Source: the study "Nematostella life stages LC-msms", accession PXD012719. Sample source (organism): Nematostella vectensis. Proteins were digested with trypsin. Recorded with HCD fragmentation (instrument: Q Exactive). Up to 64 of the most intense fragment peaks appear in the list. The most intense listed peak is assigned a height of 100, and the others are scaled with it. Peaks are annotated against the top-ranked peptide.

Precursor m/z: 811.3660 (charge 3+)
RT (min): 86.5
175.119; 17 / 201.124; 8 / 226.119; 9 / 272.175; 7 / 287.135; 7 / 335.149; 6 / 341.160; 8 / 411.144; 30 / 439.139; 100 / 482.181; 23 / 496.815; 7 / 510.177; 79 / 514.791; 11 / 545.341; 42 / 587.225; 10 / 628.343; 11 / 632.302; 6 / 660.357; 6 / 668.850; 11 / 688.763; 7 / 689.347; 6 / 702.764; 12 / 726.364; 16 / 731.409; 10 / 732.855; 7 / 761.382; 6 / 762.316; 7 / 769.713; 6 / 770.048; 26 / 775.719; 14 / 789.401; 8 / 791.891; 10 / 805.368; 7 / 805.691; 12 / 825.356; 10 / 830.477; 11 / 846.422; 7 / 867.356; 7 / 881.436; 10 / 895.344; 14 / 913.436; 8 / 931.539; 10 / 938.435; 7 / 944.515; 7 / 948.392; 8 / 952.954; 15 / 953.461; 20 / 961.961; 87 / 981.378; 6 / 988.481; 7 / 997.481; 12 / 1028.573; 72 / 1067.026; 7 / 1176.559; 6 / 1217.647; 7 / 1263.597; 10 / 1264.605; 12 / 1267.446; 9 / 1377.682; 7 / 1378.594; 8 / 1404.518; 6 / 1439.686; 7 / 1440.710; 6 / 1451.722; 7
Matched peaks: y1+ (175.119) | internal TV (201.124) | internal APG (226.119) | internal PGW (341.160) | a4+ (411.144) | b4+ (439.139) | b9-H2O++ (482.181) | b5+ (510.177) | y10++ (514.791) | y5+ (545.341) | internal PGWMD (587.225) | y13++ (668.850) | b13++ (702.764) | y14++ (726.364) | y7+ (731.409) | y15++ (791.891) | precursor-H2O+++ (805.368) | precursor-NH3+++ (805.691) | y8+ (830.477) | y17++ (913.436) | y18-H2O++ (952.954) | y18-H2O++ isotope (953.461) | y18++ (961.961) | b9+ (981.378) | y19-H2O++ (988.481) | y19++ (997.481) | y10+ (1028.573) | b13+ (1404.518) | y14+ (1451.722)
Peptide call: C[Pyro-carbamidomethyl]GTHAPGWMDGNHPTVADGIVTR - 0.70
Measured neutral mass: 2431.076 Da